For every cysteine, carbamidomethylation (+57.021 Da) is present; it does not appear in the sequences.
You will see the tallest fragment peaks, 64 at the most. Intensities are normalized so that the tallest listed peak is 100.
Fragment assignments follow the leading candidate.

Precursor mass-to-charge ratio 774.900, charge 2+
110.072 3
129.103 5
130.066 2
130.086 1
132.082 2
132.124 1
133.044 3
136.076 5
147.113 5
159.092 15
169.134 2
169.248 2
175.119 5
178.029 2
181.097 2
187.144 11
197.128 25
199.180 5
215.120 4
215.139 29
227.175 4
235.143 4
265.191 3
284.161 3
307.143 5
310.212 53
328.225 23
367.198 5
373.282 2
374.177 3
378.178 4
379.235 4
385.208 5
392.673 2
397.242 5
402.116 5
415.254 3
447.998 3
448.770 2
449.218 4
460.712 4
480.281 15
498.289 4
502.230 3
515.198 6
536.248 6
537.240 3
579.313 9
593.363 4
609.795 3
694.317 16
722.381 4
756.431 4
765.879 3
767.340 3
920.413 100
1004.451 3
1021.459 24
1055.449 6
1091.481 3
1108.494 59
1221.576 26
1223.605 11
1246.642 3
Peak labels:
920.413: y9
1108.494: y11
310.212: b3-H2O
215.139: b2
1221.576: y12
197.128: b2-H2O
1021.459: y10
328.225: b3
694.317: y7
187.144: a2
536.248: y5
147.113: y1
199.180: int(IL-CO)
307.143: y2
129.103: y1-H2O
460.712: y9++
378.178: y3
227.175: int(IL)
449.218: y4
502.230: y10-H2O++
415.254: int(TILS)
133.044: imm(C(cam))
130.086: y1-NH3
Matches:
  ITILSTPEGTSAACK | 0.99
PTMs: only the fixed ones | Monoisotopic mass: 1547.7865 Da | Bonds covered: 11 of 14 | Taxon: Homo sapiens | Measured neutral mass: 1547.785 Da

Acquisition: The origin of the sample is Homo sapiens. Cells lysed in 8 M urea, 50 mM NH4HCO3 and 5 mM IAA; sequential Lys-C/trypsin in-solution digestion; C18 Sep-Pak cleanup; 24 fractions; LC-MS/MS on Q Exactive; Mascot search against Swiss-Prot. Experimental condition: run type: fraction series; strain: Hep3B; material: cells; health: hepatocellular carcinoma; method: Q Exactive, data-dependent LC-MS/MS; fraction: fraction 7. Fragmentation was carried out by HCD.